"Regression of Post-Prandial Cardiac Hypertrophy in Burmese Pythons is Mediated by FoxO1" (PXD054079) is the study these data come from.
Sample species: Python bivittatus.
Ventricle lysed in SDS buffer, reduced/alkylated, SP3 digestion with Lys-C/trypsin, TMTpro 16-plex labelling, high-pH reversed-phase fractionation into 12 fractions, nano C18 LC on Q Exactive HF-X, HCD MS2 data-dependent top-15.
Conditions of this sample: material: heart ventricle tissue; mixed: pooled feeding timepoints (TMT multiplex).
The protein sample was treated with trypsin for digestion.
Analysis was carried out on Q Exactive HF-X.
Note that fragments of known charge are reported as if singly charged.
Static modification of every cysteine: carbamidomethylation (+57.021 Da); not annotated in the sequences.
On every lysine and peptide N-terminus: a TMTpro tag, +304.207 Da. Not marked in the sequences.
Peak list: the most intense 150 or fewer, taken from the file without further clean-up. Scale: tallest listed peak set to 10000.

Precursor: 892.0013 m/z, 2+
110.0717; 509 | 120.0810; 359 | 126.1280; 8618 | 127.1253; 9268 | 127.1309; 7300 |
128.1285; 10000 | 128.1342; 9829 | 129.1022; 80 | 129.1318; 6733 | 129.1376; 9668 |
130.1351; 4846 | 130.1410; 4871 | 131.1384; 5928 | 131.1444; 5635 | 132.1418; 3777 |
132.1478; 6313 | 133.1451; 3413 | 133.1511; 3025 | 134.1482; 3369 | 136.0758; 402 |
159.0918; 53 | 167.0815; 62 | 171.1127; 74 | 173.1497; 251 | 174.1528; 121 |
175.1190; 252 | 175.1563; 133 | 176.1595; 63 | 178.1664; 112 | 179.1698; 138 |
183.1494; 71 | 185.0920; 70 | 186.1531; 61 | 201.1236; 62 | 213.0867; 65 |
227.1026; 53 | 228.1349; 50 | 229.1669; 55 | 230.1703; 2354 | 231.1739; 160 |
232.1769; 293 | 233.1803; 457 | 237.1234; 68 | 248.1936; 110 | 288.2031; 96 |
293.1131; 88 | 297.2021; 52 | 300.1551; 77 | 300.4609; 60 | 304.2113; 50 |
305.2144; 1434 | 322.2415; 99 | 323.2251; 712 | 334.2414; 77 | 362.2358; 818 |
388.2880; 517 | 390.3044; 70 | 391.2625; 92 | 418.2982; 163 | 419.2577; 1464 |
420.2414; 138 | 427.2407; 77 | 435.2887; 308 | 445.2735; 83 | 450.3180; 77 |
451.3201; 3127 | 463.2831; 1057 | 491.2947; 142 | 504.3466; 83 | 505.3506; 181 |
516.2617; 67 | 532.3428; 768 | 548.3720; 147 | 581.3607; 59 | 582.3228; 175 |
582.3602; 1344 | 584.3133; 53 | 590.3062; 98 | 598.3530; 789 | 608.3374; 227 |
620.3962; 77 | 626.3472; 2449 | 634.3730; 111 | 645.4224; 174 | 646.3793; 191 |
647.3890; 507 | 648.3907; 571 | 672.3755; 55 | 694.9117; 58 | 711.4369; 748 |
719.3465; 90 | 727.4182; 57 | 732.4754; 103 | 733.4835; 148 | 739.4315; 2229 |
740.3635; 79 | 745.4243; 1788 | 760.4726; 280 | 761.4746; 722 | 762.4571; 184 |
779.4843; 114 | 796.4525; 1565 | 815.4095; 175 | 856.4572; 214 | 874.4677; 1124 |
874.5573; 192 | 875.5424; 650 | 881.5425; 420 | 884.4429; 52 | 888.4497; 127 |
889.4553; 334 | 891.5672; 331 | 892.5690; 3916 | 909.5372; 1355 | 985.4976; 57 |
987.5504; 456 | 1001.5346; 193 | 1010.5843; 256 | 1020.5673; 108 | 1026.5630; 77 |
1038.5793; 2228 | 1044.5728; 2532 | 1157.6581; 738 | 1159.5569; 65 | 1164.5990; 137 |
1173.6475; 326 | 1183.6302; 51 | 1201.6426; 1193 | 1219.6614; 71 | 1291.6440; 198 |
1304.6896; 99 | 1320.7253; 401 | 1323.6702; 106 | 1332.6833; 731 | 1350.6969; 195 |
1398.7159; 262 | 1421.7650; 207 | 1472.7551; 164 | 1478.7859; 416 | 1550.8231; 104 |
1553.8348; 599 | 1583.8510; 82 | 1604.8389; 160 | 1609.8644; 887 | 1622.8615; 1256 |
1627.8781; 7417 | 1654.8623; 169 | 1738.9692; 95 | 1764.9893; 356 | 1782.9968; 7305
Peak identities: {"126.1280": "tag reporter", "127.1253": "tag reporter", "127.1309": "tag reporter", "128.1285": "tag reporter", "128.1342": "tag reporter", "129.1318": "tag reporter", "129.1376": "tag reporter", "130.1351": "tag reporter", "130.1410": "tag reporter", "131.1384": "tag reporter", "131.1444": "tag reporter", "132.1418": "tag reporter", "132.1478": "tag reporter", "133.1451": "tag reporter", "133.1511": "tag reporter", "134.1482": "tag reporter", "136.0758": "imm(Y)", "171.1127": "internal IG", "293.1131": "internal EY", "300.1551": "internal GLE", "305.2144": "tag ion", "334.2414": "a1", "362.2358": "b1", "435.2887": "a2", "445.2735": "b2-H2O", "451.3201": "y1", "463.2831": "b2", "582.3602": "y2", "598.3530": "a3", "608.3374": "b3-H2O", "626.3472": "b3", "711.4369": "a4", "727.4182": "y3-H2O", "739.4315": "b4", "745.4243": "y3", "796.4525": "b5", "856.4572": "y4-H2O", "874.4677": "y4", "881.5425": "a6", "909.5372": "b6", "987.5504": "y5", "1010.5843": "a7", "1020.5673": "b7-H2O", "1026.5630": "y6-H2O", "1038.5793": "b7", "1044.5728": "y6", "1157.6581": "y7", "1173.6475": "a8", "1183.6302": "b8-H2O", "1201.6426": "b8", "1304.6896": "a9", "1320.7253": "y8", "1332.6833": "b9", "1421.7650": "y9", "1782.9968": "precursor"}
Putative peptide: GTYIGLEYMK
How sure: confident, 99%
Modified residues: only the fixed ones
Elemental formula: C70[13C]14H133N13[15N]4O22S
Mass error: -0.1 ppm
Explained intensity: 81%
Backbone bonds with an ion: 9 of 9
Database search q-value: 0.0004
Protein: 15-hydroxyprostaglandin dehydrogenase [NAD(+)] (HPGD, A0A9F2QZZ5)
Protein positions: 114-123
Organism: Python bivittatus
Neutral mass: 1781.988 Da